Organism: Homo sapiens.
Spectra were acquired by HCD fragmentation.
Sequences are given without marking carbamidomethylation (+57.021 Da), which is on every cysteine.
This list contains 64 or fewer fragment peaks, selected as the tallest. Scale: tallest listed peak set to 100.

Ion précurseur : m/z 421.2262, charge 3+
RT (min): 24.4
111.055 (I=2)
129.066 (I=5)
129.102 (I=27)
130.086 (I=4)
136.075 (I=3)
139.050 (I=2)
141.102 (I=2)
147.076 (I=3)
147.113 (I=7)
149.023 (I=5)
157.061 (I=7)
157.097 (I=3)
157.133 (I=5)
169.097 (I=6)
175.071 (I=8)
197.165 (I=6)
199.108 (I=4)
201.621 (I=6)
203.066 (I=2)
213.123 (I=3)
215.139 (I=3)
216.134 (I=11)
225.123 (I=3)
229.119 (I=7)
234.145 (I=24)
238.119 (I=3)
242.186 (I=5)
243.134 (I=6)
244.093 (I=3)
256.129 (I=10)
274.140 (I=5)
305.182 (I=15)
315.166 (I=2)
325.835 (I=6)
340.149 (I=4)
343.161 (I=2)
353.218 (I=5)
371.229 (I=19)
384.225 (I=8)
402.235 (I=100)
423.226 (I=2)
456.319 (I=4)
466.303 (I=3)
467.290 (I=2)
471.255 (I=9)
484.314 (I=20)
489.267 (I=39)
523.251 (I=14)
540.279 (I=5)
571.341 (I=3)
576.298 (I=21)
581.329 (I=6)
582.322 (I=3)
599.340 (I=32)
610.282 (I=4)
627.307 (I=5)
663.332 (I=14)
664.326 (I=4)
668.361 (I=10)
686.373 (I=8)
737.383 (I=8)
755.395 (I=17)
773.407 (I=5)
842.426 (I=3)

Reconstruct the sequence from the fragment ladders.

Since the precursor at m/z 421.2262 has charge 3+, its neutral mass is 1260.657 Da.

y ions in order from the C-terminus, measured from water plus a proton (19.018):
y1 147.113: +128.095 = K
y2 234.145: +87.032 = S
y3 305.182: +71.037 = A
y4 402.235: +97.053 = P
y5 489.267: +87.032 = S
y6 576.298: +87.031 = S
y7 663.332: +87.034 = S
Subtracting the last y ion from MH+: 598.33 = a gap (residues unknown)

b ladder from the N-terminus, baseline proton = 1.007:
b2 242.186: +241.179 = a mass that would fit K + L/I
b3 371.229: +129.043 = E
b4 484.314: +113.085 = L/I
b5 599.340: +115.026 = D
b6 686.373: +87.033 = S
b7 773.407: +87.034 = S

What the steps support is {241.179}ELDSSSPASK; they leave the rest open. L stands for leucine or isoleucine, which have the same mass.

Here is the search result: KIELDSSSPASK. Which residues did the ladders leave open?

241.179 = KI (calculated 241.179)
Total: 1260.656 Da calculated, 1260.657 Da from the precursor.

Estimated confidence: very high, 99%
Peak labels: {"y4+": 402.235, "y5+": 489.267, "b5+": 599.340, "y1-H2O+": 129.102, "y2+": 234.145, "y6+": 576.298, "b4+": 484.314, "b3+": 371.229, "b7-H2O+": 755.395, "y3+": 305.182, "y7+": 663.332, "y2-H2O+": 216.134, "SPA internal": 256.129, "b6-H2O+": 668.361, "y5-H2O+": 471.255, "SS internal": 175.071, "y4-H2O+": 384.225, "b6+": 686.373, "LD internal": 229.119, "SS-H2O internal": 157.061, "y1+": 147.113, "IE internal": 243.134, "y4++": 201.621, "b5-H2O+": 581.329, "PA internal": 169.097, "b7+": 773.407, "b3-H2O+": 353.218, "b2+": 242.186, "y1-NH3+": 130.086, "a4+": 456.319, "SS-CO internal": 147.076, "b8-H2O+": 842.426, "IE-CO internal": 215.139, "IE-H2O internal": 225.123, "b4-H2O+": 466.303, "SPA-H2O internal": 238.119, "a5+": 571.341, "SSPA internal": 343.161, "DS internal": 203.066, "b4-NH3+": 467.290, "PA-CO internal": 141.102}